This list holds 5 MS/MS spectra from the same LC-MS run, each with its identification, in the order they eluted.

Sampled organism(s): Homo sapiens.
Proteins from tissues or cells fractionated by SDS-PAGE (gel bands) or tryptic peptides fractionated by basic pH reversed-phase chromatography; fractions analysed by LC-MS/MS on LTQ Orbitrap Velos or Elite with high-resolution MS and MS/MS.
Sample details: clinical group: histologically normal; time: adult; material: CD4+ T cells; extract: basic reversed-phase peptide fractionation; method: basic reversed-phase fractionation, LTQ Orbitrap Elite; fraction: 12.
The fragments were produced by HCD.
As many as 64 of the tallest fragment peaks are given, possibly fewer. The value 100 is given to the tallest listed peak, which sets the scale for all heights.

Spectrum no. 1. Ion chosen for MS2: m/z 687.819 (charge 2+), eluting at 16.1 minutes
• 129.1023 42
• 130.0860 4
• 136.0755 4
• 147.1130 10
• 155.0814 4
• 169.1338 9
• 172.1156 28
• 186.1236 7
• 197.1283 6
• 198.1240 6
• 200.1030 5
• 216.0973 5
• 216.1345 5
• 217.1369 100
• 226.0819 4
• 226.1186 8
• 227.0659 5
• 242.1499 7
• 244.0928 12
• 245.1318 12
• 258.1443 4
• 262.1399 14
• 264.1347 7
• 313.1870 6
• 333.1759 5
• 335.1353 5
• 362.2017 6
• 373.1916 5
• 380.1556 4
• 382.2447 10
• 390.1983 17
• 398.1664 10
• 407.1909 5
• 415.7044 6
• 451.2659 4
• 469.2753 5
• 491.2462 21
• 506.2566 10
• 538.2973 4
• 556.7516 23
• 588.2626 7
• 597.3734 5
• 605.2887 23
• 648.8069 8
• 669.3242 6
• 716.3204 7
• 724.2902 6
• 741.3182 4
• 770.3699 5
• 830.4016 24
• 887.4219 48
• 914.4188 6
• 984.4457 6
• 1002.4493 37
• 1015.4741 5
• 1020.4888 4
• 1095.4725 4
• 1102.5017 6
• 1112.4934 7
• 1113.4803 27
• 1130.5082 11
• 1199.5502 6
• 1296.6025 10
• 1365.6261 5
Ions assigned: y1-H2O (129.1023); y1-NH3 (130.0860); y1 (147.1130); internal GP (155.0814); internal PQ-CO (198.1240); internal NT (216.0973); a2 (217.1369); internal PQ (226.1186); internal IQ (242.1499); internal QD (244.0928); b2 (245.1318); y2 (262.1399); y3 (333.1759); b3 (373.1916); y4 (390.1983); internal QDGP (398.1664); y8-NH3^2+ (407.1909); y8^2+ (415.7044); y5 (491.2462); y11-H2O^2+ (556.7516); y6-NH3 (588.2626); y6 (605.2887); y7-NH3 (716.3204); y8 (830.4016); y9 (887.4219); y10-H2O (984.4457); y10 (1002.4493); y11-H2O (1112.4934); y11 (1130.5082)
Potential peptides:
#1 MIQDGPQNTGADK [confident]
Monoisotopic mass: 1373.6245 Da

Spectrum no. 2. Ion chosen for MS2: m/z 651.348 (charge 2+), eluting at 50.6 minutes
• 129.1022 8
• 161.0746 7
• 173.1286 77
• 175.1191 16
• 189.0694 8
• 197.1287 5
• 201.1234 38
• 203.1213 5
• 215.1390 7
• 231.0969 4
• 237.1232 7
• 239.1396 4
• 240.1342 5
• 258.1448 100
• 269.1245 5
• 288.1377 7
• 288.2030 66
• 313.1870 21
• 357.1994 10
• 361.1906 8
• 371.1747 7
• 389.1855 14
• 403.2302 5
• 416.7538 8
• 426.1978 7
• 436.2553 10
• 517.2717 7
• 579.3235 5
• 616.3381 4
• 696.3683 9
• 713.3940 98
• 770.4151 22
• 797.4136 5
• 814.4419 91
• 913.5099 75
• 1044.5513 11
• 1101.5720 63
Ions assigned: internal GM-CO (161.0746); a2 (173.1286); y1 (175.1191); internal GM (189.0694); internal PV (197.1287); b2 (201.1234); b3-H2O (240.1342); b3 (258.1448); internal GMV (288.1377); y2 (288.2030); y6^2+ (357.1994); a4 (361.1906); b4-H2O (371.1747); b4 (389.1855); y3 (403.2302); internal PVND (426.1978); y4 (517.2717); y5 (616.3381); y6-NH3 (696.3683); y6 (713.3940); y7-NH3 (797.4136); y7 (814.4419); y8 (913.5099); y9 (1044.5513); y10 (1101.5720)
Potential peptides:
#1 SLGMVTPVNDLR [confident]
Monoisotopic mass: 1300.6809 Da

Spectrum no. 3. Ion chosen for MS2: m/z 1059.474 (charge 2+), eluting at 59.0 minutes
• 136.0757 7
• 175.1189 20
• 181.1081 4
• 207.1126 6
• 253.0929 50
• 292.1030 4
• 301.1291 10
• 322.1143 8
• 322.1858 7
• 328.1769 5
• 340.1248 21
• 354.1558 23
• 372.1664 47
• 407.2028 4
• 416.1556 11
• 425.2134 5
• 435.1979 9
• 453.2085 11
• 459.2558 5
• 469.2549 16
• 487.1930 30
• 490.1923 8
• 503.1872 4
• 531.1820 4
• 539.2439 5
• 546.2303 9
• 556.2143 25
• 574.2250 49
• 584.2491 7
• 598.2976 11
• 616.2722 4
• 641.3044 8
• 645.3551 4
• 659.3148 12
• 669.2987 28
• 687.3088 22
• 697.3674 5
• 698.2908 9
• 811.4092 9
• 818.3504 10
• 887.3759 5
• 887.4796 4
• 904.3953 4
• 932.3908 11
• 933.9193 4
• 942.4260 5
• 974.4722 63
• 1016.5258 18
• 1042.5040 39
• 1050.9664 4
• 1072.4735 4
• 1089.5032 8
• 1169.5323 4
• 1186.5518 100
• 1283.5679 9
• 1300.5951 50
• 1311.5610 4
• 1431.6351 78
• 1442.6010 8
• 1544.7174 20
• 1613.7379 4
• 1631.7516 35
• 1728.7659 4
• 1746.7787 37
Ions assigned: imm. Y (136.0757); y1 (175.1189); a2 (207.1126); internal HD (253.0929); internal YH (301.1291); internal HDS-H2O (322.1143); y2 (322.1858); internal HDS (340.1248); b3-H2O (354.1558); b3 (372.1664); internal YHD (416.1556); internal HDSI (453.2085); y3 (469.2549); b4 (487.1930); internal NPDY (490.1923); internal YHDS (503.1872); a5 (546.2303); b5-H2O (556.2143); b5 (574.2250); y4 (598.2976); a6 (659.3148); b6-H2O (669.2987); b6 (687.3088); y5 (697.3674); y6 (811.4092); b7 (818.3504); a8 (904.3953); b8 (932.3908); y15^2+ (942.4260); y7 (974.4722); p-NH3^2+ (1050.9664); y8-NH3 (1072.4735); y8 (1089.5032); y9-NH3 (1169.5323); y9 (1186.5518); y10-NH3 (1283.5679); y10 (1300.5951); y11 (1431.6351); y12 (1544.7174); y13-H2O (1613.7379); y13 (1631.7516); y14-H2O (1728.7659); y14 (1746.7787)
Potential peptides:
#1 AYHDSIMNPDYNVEFFR [confident]
Monoisotopic mass: 2116.9313 Da

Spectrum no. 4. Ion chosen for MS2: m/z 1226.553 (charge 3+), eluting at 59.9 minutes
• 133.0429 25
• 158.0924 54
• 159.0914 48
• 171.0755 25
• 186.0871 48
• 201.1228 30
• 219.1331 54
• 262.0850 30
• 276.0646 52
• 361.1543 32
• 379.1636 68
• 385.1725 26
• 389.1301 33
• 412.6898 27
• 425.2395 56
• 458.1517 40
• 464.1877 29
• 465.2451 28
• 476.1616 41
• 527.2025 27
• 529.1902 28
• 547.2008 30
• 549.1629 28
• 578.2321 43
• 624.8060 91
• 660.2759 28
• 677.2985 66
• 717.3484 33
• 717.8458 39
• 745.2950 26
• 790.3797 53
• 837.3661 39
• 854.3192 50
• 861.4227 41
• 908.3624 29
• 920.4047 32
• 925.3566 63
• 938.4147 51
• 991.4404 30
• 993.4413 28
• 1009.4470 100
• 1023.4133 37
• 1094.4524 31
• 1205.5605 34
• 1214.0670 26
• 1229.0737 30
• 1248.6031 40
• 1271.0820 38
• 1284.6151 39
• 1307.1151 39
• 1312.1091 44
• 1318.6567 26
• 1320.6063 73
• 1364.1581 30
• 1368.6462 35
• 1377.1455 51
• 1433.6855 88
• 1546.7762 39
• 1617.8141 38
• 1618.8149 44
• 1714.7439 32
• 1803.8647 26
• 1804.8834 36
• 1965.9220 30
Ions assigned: imm. C(cam) (133.0429); a2 (158.0924); imm. W (159.0914); b2 (186.0871); y2-H2O (201.1228); y2 (219.1331); internal C[Carbamidomethyl]T (262.0850); internal DC[Carbamidomethyl] (276.0646); y3-H2O (361.1543); y3 (379.1636); internal GSED (389.1301); internal PVLD (425.2395); internal PHND (464.1877); b5-H2O (465.2451); internal PHNDN (578.2321); internal PHNDNV (677.2985); b14^2+ (717.3484); b14^2+ M+1 (717.8458); b8 (837.3661); y8 (854.3192); b9-H2O (920.4047); y9 (925.3566); b9 (938.4147); b10-H2O (991.4404); b10 (1009.4470); b12 (1205.5605); b22^2+ (1214.0670); b23^2+ (1271.0820); b24-NH3^2+ (1312.1091); b13 (1318.6567); b24^2+ (1320.6063); b25-NH3^2+ (1368.6462); b25^2+ (1377.1455); b14 (1433.6855); b15 (1546.7762); b16 (1617.8141); b16 M+1 (1618.8149); y16 (1714.7439); b17 (1803.8647); b17 M+1 (1804.8834)
Potential peptides:
#1 NAPTVC[Carbamidomethyl]GHTAPVLDIAWC[Carbamidomethyl]PHNDNVIASGSEDC[Carbamidomethyl]TV [confident]
Monoisotopic mass: 3676.6345 Da

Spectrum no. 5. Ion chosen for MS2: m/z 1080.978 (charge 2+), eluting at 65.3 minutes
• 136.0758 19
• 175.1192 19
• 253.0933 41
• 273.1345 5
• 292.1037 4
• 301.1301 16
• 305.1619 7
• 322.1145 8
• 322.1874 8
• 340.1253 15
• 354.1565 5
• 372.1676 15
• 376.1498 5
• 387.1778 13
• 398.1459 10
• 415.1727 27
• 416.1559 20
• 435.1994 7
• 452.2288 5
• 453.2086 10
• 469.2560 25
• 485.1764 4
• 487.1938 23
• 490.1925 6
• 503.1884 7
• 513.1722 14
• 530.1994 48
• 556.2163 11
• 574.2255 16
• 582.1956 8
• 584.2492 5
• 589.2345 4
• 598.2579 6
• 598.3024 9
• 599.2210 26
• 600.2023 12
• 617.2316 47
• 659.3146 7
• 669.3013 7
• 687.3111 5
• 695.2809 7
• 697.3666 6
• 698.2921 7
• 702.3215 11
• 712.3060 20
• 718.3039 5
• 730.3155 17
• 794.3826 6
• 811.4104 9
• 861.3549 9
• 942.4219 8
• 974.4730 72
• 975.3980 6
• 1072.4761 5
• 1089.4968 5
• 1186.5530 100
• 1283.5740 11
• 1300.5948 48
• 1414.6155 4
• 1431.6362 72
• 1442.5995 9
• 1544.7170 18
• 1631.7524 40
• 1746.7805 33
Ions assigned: imm. Y (136.0758); y1 (175.1192); internal HD (253.0933); internal YH-CO (273.1345); internal YH (301.1301); y2-NH3 (305.1619); internal HDS-H2O (322.1145); y2 (322.1874); internal HDS (340.1253); internal PDY (376.1498); a3 (387.1778); b3 (415.1727); internal YHD (416.1559); y3-NH3 (452.2288); internal HDSI (453.2086); y3 (469.2560); internal NPDY (490.1925); internal YHDS (503.1884); b4 (530.1994); a5 (589.2345); y4 (598.3024); b5-H2O (599.2210); b5 (617.2316); y5 (697.3666); a6 (702.3215); b6-H2O (712.3060); internal PDYNVE (718.3039); b6 (730.3155); y6-NH3 (794.3826); y6 (811.4104); b7 (861.3549); y15^2+ (942.4219); y7 (974.4730); b8 (975.3980); y8 (1089.4968); y9 (1186.5530); y10-NH3 (1283.5740); y10 (1300.5948); y11-NH3 (1414.6155); y11 (1431.6362); y12 (1544.7170); y13 (1631.7524); y14 (1746.7805)
Potential peptides:
#1 [Carbamyl]-AYHDSIMNPDYNVEFFR [confident]
Monoisotopic mass: 2159.9371 Da